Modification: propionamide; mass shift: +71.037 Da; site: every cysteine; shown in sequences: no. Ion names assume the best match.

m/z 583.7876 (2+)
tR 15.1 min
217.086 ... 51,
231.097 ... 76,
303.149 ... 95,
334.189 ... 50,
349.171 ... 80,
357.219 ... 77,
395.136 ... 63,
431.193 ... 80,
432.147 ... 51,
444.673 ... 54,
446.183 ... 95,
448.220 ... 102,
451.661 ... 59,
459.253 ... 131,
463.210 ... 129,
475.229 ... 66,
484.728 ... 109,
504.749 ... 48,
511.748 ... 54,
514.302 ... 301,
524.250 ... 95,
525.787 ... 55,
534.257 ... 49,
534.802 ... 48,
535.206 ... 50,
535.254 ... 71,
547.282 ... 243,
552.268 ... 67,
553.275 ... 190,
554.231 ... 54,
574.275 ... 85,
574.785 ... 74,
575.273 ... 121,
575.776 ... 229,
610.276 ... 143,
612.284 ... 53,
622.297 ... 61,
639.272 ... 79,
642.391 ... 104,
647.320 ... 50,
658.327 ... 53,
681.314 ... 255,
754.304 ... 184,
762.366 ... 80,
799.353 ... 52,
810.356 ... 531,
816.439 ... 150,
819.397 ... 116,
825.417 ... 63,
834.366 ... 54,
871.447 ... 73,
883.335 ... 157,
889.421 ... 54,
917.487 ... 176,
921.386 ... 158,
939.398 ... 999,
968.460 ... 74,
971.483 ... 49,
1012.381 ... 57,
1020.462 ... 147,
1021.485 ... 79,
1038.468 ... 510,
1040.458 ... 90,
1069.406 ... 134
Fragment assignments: 463.21 is y(3) +NCR | 610.28 is y(4) +F | 681.31 is y(5) +A | 810.36 is y(6) +E | 939.40 is y(7) +E | 1038.47 is y(8) +V | 446.18 is y(3)-17 | 921.39 is y(7)-18 | 1020.46 is y(8)-18 | 574.79 is parent-18^2 | 575.27 is parent-17^2
Likeliest peptide: KVEEAFNCR
How sure: 0.99
Mods: only the fixed ones | Molecular formula: C49H79N15O16S | Error: +4.8 ppm | Share of listed intensity explained: 40% | Bond coverage: 6 of 8 | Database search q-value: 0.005 | Neutral mass: 1165.561 Da
Further peaks fit a co-eluting peptide: VGEEDDGEYR (2+), giving 524.25 is y(4) | 639.27 is y(5) | 754.30 is y(6) | 1012.38 is y(8) | 1069.41 is y(9)

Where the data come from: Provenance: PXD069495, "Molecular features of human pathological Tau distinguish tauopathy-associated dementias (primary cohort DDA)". Species of origin: Homo sapiens. Recorded for this sample: material: cerebral cortex; clinical group: chronic traumatic encephalopathy; extract: sarkosyl-insoluble fraction. Cleaved with trypsin. The peptides were measured on timsTOF Pro.